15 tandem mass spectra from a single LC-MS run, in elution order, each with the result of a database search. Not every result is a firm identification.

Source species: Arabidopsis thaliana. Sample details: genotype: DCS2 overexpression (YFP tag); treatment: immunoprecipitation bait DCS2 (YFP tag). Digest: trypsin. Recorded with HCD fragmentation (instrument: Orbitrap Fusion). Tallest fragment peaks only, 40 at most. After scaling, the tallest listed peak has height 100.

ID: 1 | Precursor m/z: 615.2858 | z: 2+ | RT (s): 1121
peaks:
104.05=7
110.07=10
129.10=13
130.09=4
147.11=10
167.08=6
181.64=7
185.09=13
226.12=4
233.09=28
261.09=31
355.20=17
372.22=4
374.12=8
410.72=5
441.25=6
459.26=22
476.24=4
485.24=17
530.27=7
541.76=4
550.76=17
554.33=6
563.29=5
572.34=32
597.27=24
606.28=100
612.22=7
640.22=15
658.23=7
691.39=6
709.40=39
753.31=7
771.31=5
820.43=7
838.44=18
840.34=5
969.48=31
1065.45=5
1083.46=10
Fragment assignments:
| m/z | ion |
|---|---|
| 147.11 | y1 |
| 372.22 | y3 |
| 459.26 | y4 |
| 572.34 | y5 |
| 709.40 | y6 |
| 355.20 | y6²⁺ |
| 838.44 | y7 |
| 969.48 | y8 |
| 485.24 | y8²⁺ |
| 550.76 | y9²⁺ |
| 261.09 | b2 |
| 658.23 | b5 |
| 771.31 | b6 |
| 1083.46 | b9 |
| 129.10 | y1-H2O |
| 130.09 | y1-NH3 |
| 441.25 | y4-H2O |
| 554.33 | y5-H2O |
| 691.39 | y6-H2O |
| 820.43 | y7-H2O |
| 410.72 | y7-H2O²⁺ |
| 476.24 | y8-H2O²⁺ |
| 541.76 | y9-H2O²⁺ |
| 374.12 | b3-H2O |
| 640.22 | b5-H2O |
| 753.31 | b6-H2O |
| 840.34 | b7-H2O |
| 1065.45 | b9-H2O |
| 233.09 | a2 |
| 606.28 | p-H2O²⁺ |
| 226.12 | int D[Dehydrated]K |
| 104.05 | imm(M) |
| 110.07 | imm(H) |
Rank 1: EMMEHLSD[Dehydrated]KK, 0.60 or EMMEHLSKD[Dehydrated]K, 0.15 or EMMEHLS[Dehydrated]DKK, 0.10

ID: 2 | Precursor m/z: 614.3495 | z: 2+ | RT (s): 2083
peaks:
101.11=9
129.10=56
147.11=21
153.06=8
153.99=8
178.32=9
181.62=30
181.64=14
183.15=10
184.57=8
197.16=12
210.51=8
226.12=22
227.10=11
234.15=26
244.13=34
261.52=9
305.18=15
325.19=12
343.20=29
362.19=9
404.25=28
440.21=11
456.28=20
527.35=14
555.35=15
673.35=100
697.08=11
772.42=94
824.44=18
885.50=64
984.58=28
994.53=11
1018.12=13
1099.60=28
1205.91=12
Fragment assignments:
| m/z | ion |
|---|---|
| 147.11 | y1 |
| 234.15 | y2 |
| 305.18 | y3 |
| 404.25 | y4 |
| 673.35 | y7 |
| 772.42 | y8 |
| 885.50 | y9 |
| 984.58 | y10 |
| 1099.60 | y11 |
| 244.13 | b2 |
| 343.20 | b3 |
| 456.28 | b4 |
| 555.35 | b5 |
| 824.44 | b8 |
| 129.10 | y1-H2O |
| 226.12 | b2-H2O |
| 227.10 | b2-NH3 |
| 325.19 | b3-H2O |
| 101.11 | a1 |
| 527.35 | a5 |
Rank 1: KDVLVAT[Dehydrated]DVASK, 0.50 or KDVLVATD[Dehydrated]VASK, 0.40
The site of the modification is ambiguous.

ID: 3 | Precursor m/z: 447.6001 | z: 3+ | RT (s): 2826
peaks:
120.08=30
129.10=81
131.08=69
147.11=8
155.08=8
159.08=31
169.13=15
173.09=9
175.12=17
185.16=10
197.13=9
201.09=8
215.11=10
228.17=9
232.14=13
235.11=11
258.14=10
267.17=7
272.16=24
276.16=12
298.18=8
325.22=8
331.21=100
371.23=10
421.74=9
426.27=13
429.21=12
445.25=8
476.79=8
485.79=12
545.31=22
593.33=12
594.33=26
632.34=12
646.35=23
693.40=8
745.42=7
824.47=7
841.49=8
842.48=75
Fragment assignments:
| m/z | ion |
|---|---|
| 175.12 | y1 |
| 232.14 | y2 |
| 331.21 | y3 |
| 545.31 | y5 |
| 646.35 | y6 |
| 745.42 | y7 |
| 842.48 | y8 |
| 421.74 | y8²⁺ |
| 485.79 | y9²⁺ |
| 159.08 | b2 |
| 272.16 | b3 |
| 371.23 | b4 |
| 215.11 | y2-NH3 |
| 429.21 | y4-NH3 |
| 824.47 | y8-H2O |
| 476.79 | y9-H2O²⁺ |
| 131.08 | a2 |
| 169.13 | int PV-CO |
| 197.13 | int PV |
| 228.17 | int VK |
| 298.18 | int PVT |
| 325.22 | int VKP |
| 426.27 | int KPVT |
Rank 1: SALVKPVTVN[Deamidated]VGR, 0.90

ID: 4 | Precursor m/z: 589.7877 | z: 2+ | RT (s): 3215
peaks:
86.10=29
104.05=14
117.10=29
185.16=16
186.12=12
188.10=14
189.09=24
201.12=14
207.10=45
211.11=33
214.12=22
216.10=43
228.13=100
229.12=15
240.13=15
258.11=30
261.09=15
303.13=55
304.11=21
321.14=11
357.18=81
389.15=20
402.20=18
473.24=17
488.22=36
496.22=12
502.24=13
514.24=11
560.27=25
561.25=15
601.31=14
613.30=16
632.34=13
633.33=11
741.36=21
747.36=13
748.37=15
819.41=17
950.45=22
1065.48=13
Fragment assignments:
| m/z | ion |
|---|---|
| 207.10 | y2 |
| 321.14 | y3 |
| 228.13 | b2 |
| 357.18 | b3 |
| 488.22 | b4 |
| 601.31 | b5 |
| 189.09 | y2-H2O |
| 303.13 | y3-H2O |
| 304.11 | y3-NH3 |
| 402.20 | y4-H2O |
| 560.27 | y6-H2O |
| 561.25 | y6-NH3 |
| 211.11 | b2-NH3 |
| 741.36 | b7-H2O |
| 186.12 | int VN-CO |
| 188.10 | int NT-CO |
| 201.12 | int TV |
| 214.12 | int VN |
| 216.10 | int NT |
| 258.11 | int QE |
| 261.09 | int EM |
| 389.15 | int QEM |
| 502.24 | int QEMI |
| 86.10 | imm(L/I) |
| 104.05 | imm(M) |
Rank 1: VQEMIGTVNTS, 0.99

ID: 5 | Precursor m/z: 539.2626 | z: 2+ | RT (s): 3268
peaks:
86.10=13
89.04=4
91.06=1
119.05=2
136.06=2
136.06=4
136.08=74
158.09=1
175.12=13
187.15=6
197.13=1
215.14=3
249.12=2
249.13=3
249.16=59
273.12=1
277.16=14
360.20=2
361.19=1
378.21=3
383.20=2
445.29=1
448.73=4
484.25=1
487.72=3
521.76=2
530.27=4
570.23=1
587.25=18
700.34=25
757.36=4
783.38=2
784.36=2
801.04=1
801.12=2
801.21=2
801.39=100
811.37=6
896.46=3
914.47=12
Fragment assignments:
| m/z | ion |
|---|---|
| 175.12 | y1 |
| 361.19 | y3 |
| 587.25 | y5 |
| 700.34 | y6 |
| 801.39 | y7 |
| 914.47 | y8 |
| 277.16 | b2 |
| 378.21 | b3 |
| 158.09 | y1-NH3 |
| 273.12 | y2-NH3 |
| 570.23 | y5-NH3 |
| 783.38 | y7-H2O |
| 784.36 | y7-NH3 |
| 896.46 | y8-H2O |
| 448.73 | y8-H2O²⁺ |
| 360.20 | b3-H2O |
| 249.16 | a2 |
| 530.27 | p-H2O²⁺ |
| 187.15 | int LT-CO |
| 197.13 | int LT-H2O |
| 215.14 | int LT |
| 86.10 | imm(L/I) |
| 136.08 | imm(Y) |
Rank 1: YLTLD[Dehydrated]EADR, 0.60 or YLTLDE[Dehydrated]ADR, 0.30
The site of the modification is ambiguous.

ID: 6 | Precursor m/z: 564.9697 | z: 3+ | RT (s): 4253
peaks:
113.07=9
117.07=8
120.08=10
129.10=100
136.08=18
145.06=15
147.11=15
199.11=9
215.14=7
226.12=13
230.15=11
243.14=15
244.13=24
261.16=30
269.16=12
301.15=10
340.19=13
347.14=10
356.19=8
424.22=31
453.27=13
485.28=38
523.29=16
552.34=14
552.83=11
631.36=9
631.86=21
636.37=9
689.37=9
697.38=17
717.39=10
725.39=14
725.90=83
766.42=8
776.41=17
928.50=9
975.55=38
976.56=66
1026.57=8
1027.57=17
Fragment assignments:
| m/z | ion |
|---|---|
| 147.11 | y1 |
| 261.16 | y2 |
| 424.22 | y3 |
| 523.29 | y4 |
| 636.37 | y5 |
| 975.55 | y8 |
| 631.36 | y11²⁺ |
| 725.39 | y13²⁺ |
| 145.06 | b2 |
| 244.13 | b3 |
| 301.15 | b4 |
| 928.50 | b10 |
| 129.10 | y1-H2O |
| 243.14 | y2-H2O |
| 766.42 | y14-NH3²⁺ |
| 226.12 | b3-H2O |
| 117.07 | a2 |
| 340.19 | int PLE |
| 347.14 | int GMGT |
| 453.27 | int PLEL |
| 552.34 | int PLELV |
| 136.08 | imm(Y) |
Rank 1: SGVGMGTKPLELVYNK, 0.99

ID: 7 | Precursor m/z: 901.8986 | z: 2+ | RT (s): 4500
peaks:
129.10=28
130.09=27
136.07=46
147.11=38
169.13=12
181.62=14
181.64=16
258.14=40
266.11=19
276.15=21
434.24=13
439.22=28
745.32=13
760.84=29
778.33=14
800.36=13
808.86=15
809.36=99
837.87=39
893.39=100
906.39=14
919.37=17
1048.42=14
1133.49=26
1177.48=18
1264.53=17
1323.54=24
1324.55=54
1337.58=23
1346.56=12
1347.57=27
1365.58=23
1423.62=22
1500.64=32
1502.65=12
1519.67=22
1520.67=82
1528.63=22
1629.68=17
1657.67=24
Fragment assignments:
| m/z | ion |
|---|---|
| 147.11 | y1 |
| 276.15 | y2 |
| 439.22 | y3 |
| 800.36 | y6 |
| 1323.54 | y10 |
| 1519.67 | y12 |
| 808.86 | y13²⁺ |
| 778.33 | b7 |
| 906.39 | b8 |
| 129.10 | y1-H2O |
| 130.09 | y1-NH3 |
| 258.14 | y2-H2O |
| 1502.65 | y12-NH3 |
| 266.11 | b3-H2O |
| 1346.56 | b12-H2O |
| 1347.57 | b12-NH3 |
| 893.39 | p-NH3²⁺ |
| 136.07 | imm(Y) |
Rank 1: EGPPVFEQPEMTYEK, carrying a sodium ion in place of a proton (+21.982 Da) at an undetermined site, 0.90

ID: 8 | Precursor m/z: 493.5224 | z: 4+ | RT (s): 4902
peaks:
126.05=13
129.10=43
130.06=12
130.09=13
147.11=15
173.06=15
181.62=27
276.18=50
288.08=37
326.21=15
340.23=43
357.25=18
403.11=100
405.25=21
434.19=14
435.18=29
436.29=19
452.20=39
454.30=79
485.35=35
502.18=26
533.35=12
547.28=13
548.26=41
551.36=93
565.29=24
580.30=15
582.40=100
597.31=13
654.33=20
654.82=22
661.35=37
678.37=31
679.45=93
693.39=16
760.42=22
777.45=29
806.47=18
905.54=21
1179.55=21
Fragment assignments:
| m/z | ion |
|---|---|
| 147.11 | y1 |
| 357.25 | y3 |
| 454.30 | y4 |
| 551.36 | y5 |
| 276.18 | y5²⁺ |
| 580.30 | b4 |
| 693.39 | b5 |
| 806.47 | b6 |
| 905.54 | b7 |
| 654.33 | b11²⁺ |
| 129.10 | y1-H2O |
| 130.09 | y1-NH3 |
| 436.29 | y4-H2O |
| 288.08 | int N[Deamidated]GD |
| 403.11 | int N[Deamidated]GDD |
| 405.25 | int IPPP |
| 452.20 | int QWH |
| 565.29 | int QWHI |
Rank 1: KQWHIIVN[Deamidated]GDDIPPPIK, 0.90

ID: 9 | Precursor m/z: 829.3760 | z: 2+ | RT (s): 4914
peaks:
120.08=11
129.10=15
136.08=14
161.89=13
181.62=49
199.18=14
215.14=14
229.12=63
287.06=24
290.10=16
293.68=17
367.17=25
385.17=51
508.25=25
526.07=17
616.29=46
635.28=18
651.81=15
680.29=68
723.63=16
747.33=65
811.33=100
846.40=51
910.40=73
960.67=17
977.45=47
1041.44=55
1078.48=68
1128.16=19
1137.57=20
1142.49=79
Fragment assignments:
| m/z | ion |
|---|---|
| 508.25 | y4 |
| 680.29 | y6 |
| 811.33 | y7 |
| 910.40 | y8 |
| 1041.44 | y9 |
| 1142.49 | y10 |
| 229.12 | b2 |
| 129.10 | y1-H2O |
| 616.29 | y6-CH4SO |
| 747.33 | y7-CH4SO |
| 846.40 | y8-CH4SO |
| 977.45 | y9-CH4SO |
| 1078.48 | y10-CH4SO |
| 385.17 | b4-H2O |
| 215.14 | int LT |
| 290.10 | int DSS |
Rank 1: IDSSLTMVMGDDM[Oxidation]VK, 0.99

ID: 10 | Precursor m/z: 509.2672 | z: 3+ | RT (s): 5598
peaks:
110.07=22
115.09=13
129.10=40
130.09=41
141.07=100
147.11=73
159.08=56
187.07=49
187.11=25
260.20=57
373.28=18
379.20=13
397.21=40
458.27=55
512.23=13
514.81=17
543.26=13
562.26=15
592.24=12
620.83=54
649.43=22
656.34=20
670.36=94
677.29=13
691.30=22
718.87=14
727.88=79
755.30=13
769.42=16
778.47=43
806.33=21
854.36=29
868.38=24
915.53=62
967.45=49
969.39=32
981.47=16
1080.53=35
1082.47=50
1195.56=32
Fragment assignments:
| m/z | ion |
|---|---|
| 147.11 | y1 |
| 260.20 | y2 |
| 373.28 | y3 |
| 649.43 | y5 |
| 778.47 | y6 |
| 915.53 | y7 |
| 458.27 | y7²⁺ |
| 514.81 | y8²⁺ |
| 620.83 | y10²⁺ |
| 670.36 | y11²⁺ |
| 727.88 | y12²⁺ |
| 187.07 | b2 |
| 129.10 | y1-H2O |
| 130.09 | y1-NH3 |
| 718.87 | y12-H2O²⁺ |
| 159.08 | a2 |
| 543.26 | int IHEY |
| 110.07 | imm(H) |
Rank 1: ADVD[Dehydrated]DIHEYLLLK, 0.45 or ADVDD[Dehydrated]IHEYLLLK, 0.45
The site of the modification is ambiguous.

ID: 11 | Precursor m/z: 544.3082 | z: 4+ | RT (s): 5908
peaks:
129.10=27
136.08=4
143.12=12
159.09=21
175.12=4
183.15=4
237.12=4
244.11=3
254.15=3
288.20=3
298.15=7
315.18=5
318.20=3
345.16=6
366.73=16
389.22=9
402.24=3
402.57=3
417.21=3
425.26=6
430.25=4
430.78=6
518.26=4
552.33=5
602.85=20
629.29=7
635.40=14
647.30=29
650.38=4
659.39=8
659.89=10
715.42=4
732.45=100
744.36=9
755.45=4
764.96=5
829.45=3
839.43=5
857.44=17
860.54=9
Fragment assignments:
| m/z | ion |
|---|---|
| 175.12 | y1 |
| 288.20 | y2 |
| 425.26 | y3 |
| 635.40 | y5 |
| 318.20 | y5²⁺ |
| 732.45 | y6 |
| 366.73 | y6²⁺ |
| 860.54 | y7 |
| 430.78 | y7²⁺ |
| 552.33 | y9²⁺ |
| 602.85 | y10²⁺ |
| 402.24 | y10³⁺ |
| 659.39 | y11²⁺ |
| 254.15 | b3 |
| 417.21 | b4 |
| 518.26 | b5 |
| 647.30 | b6 |
| 744.36 | b7 |
| 857.44 | b8 |
| 715.42 | y6-NH3 |
| 650.38 | y11-H2O²⁺ |
| 755.45 | y13-H2O²⁺ |
| 629.29 | b6-H2O |
| 839.43 | b8-H2O |
| 143.12 | a2 |
| 389.22 | a4 |
| 829.45 | a8 |
| 244.11 | int GW |
| 315.18 | int WK |
| 345.16 | int TGW |
| 136.08 | imm(Y) |
| 159.09 | imm(W) |
| 402.57 | y10³⁺ M+1 |
| 659.89 | y11²⁺ M+1 |
Rank 1: GIT[Dehydrated]YTEPLLTGWKPPLHIR, 0.50 or GITYT[Dehydrated]EPLLTGWKPPLHIR, 0.30 or GITYTE[Dehydrated]PLLTGWKPPLHIR, 0.10
The site of the modification is ambiguous.

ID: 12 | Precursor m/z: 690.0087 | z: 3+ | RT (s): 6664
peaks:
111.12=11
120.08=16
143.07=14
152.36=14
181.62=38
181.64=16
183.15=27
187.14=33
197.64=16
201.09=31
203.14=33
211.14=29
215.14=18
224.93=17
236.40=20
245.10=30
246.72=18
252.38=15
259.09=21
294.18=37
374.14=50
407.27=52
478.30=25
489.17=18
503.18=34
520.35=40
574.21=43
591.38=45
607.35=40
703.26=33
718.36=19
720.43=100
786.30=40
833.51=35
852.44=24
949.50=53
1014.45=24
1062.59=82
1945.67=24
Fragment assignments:
| m/z | ion |
|---|---|
| 203.14 | y2 |
| 211.14 | b2 |
| 407.27 | b4 |
| 520.35 | b5 |
| 591.38 | b6 |
| 720.43 | b7 |
| 833.51 | b8 |
| 1062.59 | b10 |
| 183.15 | a2 |
| 294.18 | int PPV |
| 374.14 | int PM[Oxidation]E |
| 478.30 | int PPVLA |
| 489.17 | int DPM[Oxidation]E |
| 503.18 | int PM[Oxidation]EE |
| 607.35 | int PPVLAE |
| 703.26 | int PM[Oxidation]EEAE |
Rank 1: IPPVLAELNDPM[Oxidation]EEAETIA, 0.90

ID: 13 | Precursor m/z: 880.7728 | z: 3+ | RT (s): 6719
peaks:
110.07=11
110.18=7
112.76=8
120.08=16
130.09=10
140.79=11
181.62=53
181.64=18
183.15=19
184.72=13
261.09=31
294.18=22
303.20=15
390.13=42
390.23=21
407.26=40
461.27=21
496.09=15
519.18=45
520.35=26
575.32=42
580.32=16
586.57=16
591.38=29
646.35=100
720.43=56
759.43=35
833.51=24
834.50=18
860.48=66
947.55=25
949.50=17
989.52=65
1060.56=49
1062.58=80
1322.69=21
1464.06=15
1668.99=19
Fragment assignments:
| m/z | ion |
|---|---|
| 303.20 | y3 |
| 390.23 | y4 |
| 461.27 | y5 |
| 575.32 | y6 |
| 646.35 | y7 |
| 759.43 | y8 |
| 860.48 | y9 |
| 989.52 | y10 |
| 407.26 | b4 |
| 520.35 | b5 |
| 591.38 | b6 |
| 720.43 | b7 |
| 833.51 | b8 |
| 947.55 | b9 |
| 1062.58 | b10 |
| 130.09 | y1-NH3 |
| 183.15 | a2 |
| 261.09 | int ME |
| 294.18 | int PPV |
| 390.13 | int MEE |
Rank 1: IPPVLAELNDPMEETETIANASGVK selected as M+2, 0.65 or IPPVLAELN[Deamidated]DPMEETETIANASGVK selected as M+1, 0.20
Either deamidation, or the instrument picked a heavier isotope.

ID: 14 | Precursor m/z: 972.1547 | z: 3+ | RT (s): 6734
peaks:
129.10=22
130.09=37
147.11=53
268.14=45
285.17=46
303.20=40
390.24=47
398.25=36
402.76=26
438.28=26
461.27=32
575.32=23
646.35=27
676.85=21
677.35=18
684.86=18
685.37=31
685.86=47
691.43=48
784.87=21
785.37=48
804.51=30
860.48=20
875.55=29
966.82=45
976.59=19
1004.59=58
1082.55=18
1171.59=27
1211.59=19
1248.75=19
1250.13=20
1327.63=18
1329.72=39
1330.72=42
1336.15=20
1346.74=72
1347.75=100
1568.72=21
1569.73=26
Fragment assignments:
| m/z | ion |
|---|---|
| 147.11 | y1 |
| 303.20 | y3 |
| 390.24 | y4 |
| 461.27 | y5 |
| 575.32 | y6 |
| 646.35 | y7 |
| 860.48 | y9 |
| 1082.55 | y11 |
| 1211.59 | y12 |
| 1568.72 | y15 |
| 784.87 | y15²⁺ |
| 285.17 | b2 |
| 398.25 | b3 |
| 691.43 | b6 |
| 804.51 | b7 |
| 402.76 | b7²⁺ |
| 875.55 | b8 |
| 438.28 | b8²⁺ |
| 1004.59 | b9 |
| 1346.74 | b12 |
| 129.10 | y1-H2O |
| 130.09 | y1-NH3 |
| 268.14 | b2-NH3 |
| 1329.72 | b12-NH3 |
| 976.59 | a9 |
| 1330.72 | b12-NH3 M+1 |
| 1347.75 | b12 M+1 |
| 1569.73 | y15 M+1 |
Rank 1: QRIPPVLAELNDPMEEAETIANASGVK plus a sodium ion in place of a proton (+21.982 Da), site not determined, 0.90

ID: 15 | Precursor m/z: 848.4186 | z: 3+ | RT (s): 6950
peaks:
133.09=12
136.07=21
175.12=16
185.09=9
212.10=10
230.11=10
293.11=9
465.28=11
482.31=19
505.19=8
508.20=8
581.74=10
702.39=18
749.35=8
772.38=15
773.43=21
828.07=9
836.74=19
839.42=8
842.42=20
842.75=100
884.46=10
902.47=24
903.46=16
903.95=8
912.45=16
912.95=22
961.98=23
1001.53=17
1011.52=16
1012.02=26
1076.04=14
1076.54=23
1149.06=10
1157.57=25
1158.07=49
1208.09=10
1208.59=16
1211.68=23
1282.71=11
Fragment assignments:
| m/z | ion |
|---|---|
| 175.12 | y1 |
| 482.31 | y4 |
| 702.39 | y6 |
| 773.43 | y7 |
| 902.47 | y8 |
| 1001.53 | y9 |
| 1211.68 | y11 |
| 1282.71 | y12 |
| 912.45 | y16²⁺ |
| 961.98 | y17²⁺ |
| 1011.52 | y18²⁺ |
| 1076.04 | y19²⁺ |
| 1157.57 | y20²⁺ |
| 1208.09 | y21²⁺ |
| 230.11 | b2 |
| 465.28 | y4-NH3 |
| 884.46 | y8-H2O |
| 903.95 | y16-NH3²⁺ |
| 1149.06 | y20-NH3²⁺ |
| 212.10 | b2-H2O |
| 505.19 | b4-NH3 |
| 842.42 | p-H2O³⁺ |
| 842.75 | p-NH3³⁺ |
| 293.11 | int YE |
| 136.07 | imm(Y) |
| 912.95 | y16²⁺ M+1 |
| 1012.02 | y18²⁺ M+1 |
| 1076.54 | y19²⁺ M+1 |
| 1158.07 | y20²⁺ M+1 |
| 1208.59 | y21²⁺ M+1 |
Rank 1: QTYEVVEQFVAPLVEAGYPPLR plus a calcium ion in place of two protons (+37.947 Da), site not determined, 0.90